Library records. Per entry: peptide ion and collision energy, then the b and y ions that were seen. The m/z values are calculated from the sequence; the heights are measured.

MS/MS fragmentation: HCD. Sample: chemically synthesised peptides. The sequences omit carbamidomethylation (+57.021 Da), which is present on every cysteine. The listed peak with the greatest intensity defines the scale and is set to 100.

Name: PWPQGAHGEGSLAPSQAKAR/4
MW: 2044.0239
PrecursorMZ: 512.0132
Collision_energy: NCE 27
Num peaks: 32
175.1190 1 y1
246.1561 1 y2
284.1393 38 b2
374.2510 2 y3
379.2194 32 y7²⁺
387.6877 1 b7²⁺
414.7379 5 y8²⁺
416.1985 1 b8²⁺
445.2881 5 y4
470.2479 1 y14³⁺
471.2800 1 y9²⁺
480.7198 1 b9²⁺
493.9269 1 y15³⁺
512.9341 1 y16³⁺
543.3067 2 y11²⁺
552.7465 4 b11²⁺
555.6203 2 y17³⁺
573.3467 4 y5
587.9712 100 y18³⁺
600.6323 1 b18³⁺
607.8280 1 y12²⁺
609.2885 4 b12²⁺
636.3387 5 y13²⁺
644.8071 6 b13²⁺
649.9976 5 y19³⁺
660.3787 6 y6
704.8682 3 y14²⁺
757.4315 27 y7
768.8975 6 y16²⁺
828.4686 4 y8
832.9268 1 y17²⁺
941.5527 1 y9

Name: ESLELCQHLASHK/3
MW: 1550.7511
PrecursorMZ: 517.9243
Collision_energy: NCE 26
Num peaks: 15
147.1128 8 y1
217.0819 6 b2
284.1717 6 y2
330.1660 2 b3
346.6956 2 y6²⁺
371.2037 2 y3
410.7249 4 y7²⁺
490.7402 57 y8²⁺
547.2822 100 y9²⁺
555.3250 2 y5
611.8035 63 y10²⁺
668.3455 24 y11²⁺
692.3839 4 y6
703.3301 4 b12²⁺
711.8616 7 y12²⁺

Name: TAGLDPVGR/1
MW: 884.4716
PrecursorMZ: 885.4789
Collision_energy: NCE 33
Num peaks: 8
173.0921 1 b2
175.1190 6 y1
230.1135 1 b3
232.1404 2 y2
428.2616 100 y4
458.2245 2 b5
654.3457 2 b7
713.3940 1 y7

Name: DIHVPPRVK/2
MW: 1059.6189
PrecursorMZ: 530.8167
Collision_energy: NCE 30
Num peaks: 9
147.1128 25 y1
229.1183 2 b2
366.1772 57 b3
416.7612 15 y7²⁺
465.2456 19 b4
473.3033 3 y8²⁺
596.3879 100 y5
695.4563 21 y6
832.5152 3 y7

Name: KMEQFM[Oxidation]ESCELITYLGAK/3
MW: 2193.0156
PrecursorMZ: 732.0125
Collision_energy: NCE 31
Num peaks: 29
147.1128 10 y1
218.1499 6 y2
260.1427 2 b2
275.1714 30 y3
388.2554 20 y4
389.1853 5 b3
406.1775 3 b6²⁺
470.6988 9 b7²⁺
514.2148 9 b8²⁺
517.2439 11 b4
551.3188 26 y5
584.3076 2 y10²⁺
594.2301 3 b9²⁺
652.3665 100 y6
658.7514 7 b10²⁺
664.3123 17 b5
715.2935 2 b11²⁺
765.4505 83 y7
811.3477 11 b6
878.5346 38 y8
940.3903 17 b7
1007.5771 25 y9
1027.4224 14 b8
1033.4677 3 y17²⁺
1167.6078 16 y10
1187.4530 5 b9
1254.6399 3 y11
1316.4956 22 b10
1429.5796 8 b11

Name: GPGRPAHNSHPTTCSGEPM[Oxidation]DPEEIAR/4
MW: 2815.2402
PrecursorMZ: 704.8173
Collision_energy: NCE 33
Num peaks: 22
175.1190 5 y1
246.1561 7 y2
357.6927 22 y6²⁺
359.2401 9 y3
368.2041 5 b4
488.2827 12 y4
506.2470 14 b10²⁺
537.2502 97 y9²⁺
605.2972 5 b12²⁺
617.3253 7 y5
655.8210 5 b13²⁺
714.3781 73 y6
735.8364 8 b14²⁺
779.3524 9 b15²⁺
807.8632 18 b16²⁺
829.4050 33 y7
854.8613 4 y15²⁺
872.3845 100 b17²⁺
976.4404 9 y8
1011.4868 24 b10
1051.9420 4 b20²⁺
1073.4932 16 y9

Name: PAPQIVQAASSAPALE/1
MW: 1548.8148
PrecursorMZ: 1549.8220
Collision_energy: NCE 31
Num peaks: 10
169.0972 25 b2
394.2085 86 b4
429.2344 37 y4
507.2926 100 b5
606.3610 98 b6
734.4196 48 b7
805.4567 56 b8
876.4938 36 b9
963.5258 19 b10
1121.5950 16 b12

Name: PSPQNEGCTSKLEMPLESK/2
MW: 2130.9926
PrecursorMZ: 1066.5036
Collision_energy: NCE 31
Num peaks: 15
185.0921 2 b2
234.1448 11 y2
363.1874 9 y3
573.3243 51 y5
653.2889 8 b6
704.3647 22 y6
833.4073 8 y7
861.9055 4 y15²⁺
925.9348 2 y16²⁺
946.4914 5 y8
971.3887 3 b9
974.4612 100 y17²⁺
1017.9772 13 y18²⁺
1161.6184 4 y10
1559.6829 11 b14

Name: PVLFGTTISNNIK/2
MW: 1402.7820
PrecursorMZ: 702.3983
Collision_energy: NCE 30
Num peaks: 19
147.1128 12 y1
197.1284 100 b2
260.1969 3 y2
310.2125 54 b3
374.2398 3 y3
457.2809 10 b4
474.2614 2 y9²⁺
488.2827 7 y4
514.3024 2 b5
575.3148 21 y5
615.3501 6 b6
688.3988 10 y6
789.4465 15 y7
890.4942 14 y8
947.5156 55 y9
1094.5841 52 y10
1144.5997 3 b11
1207.6681 49 y11
1306.7366 6 y12

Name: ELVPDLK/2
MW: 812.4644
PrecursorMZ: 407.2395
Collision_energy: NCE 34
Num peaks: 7
147.1128 39 y1
236.6419 11 y4²⁺
243.1339 19 b2
260.1969 79 y2
375.2238 14 y3
472.2766 100 y4
571.3450 17 y5

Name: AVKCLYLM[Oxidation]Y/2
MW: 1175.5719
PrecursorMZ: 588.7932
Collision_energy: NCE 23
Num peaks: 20
171.1128 25 b2
182.0812 31 y1
299.2078 4 b3
329.1166 100 y2
368.1965 3 b6²⁺
424.7386 15 b7²⁺
442.2006 46 y3
459.2384 7 b4
498.2563 48 b8²⁺
503.7404 2 y7²⁺
553.2747 3 y8²⁺
572.3225 41 b5
605.2640 33 y4
718.3480 4 y5
735.3858 42 b6
848.4698 69 b7
878.3787 13 y6
995.5052 28 b8
1006.4736 61 y7
1105.5420 1 y8

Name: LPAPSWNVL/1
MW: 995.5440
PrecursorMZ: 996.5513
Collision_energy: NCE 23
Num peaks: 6
652.3453 18 b6
715.3774 100 y6
766.3882 25 b7
786.4145 19 y7
865.4567 95 b8
883.4672 20 y8

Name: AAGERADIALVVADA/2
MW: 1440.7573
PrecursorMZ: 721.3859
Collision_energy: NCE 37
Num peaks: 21
143.0815 1 b2
200.1030 1 b3
205.0819 20 y2
276.1190 6 y3
329.1456 1 b4
336.1590 1 b7²⁺
375.1874 3 y4
392.7010 8 b8²⁺
428.2196 14 b9²⁺
474.2558 1 y5
484.7616 7 b10²⁺
485.2467 3 b5
534.2958 1 b11²⁺
556.2838 1 b6
671.3107 18 b7
784.3948 17 b8
855.4319 69 b9
968.5160 100 b10
1067.5844 47 b11
1166.6528 5 b12
1237.6899 1 b13

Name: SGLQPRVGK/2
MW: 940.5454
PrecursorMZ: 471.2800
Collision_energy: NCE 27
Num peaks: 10
147.1128 33 y1
204.1343 5 y2
258.1448 23 b3
342.7112 10 y6²⁺
386.2034 8 b4
399.2532 9 y7²⁺
427.7640 9 y8²⁺
556.3566 100 y5
684.4152 31 y6
795.4471 10 b8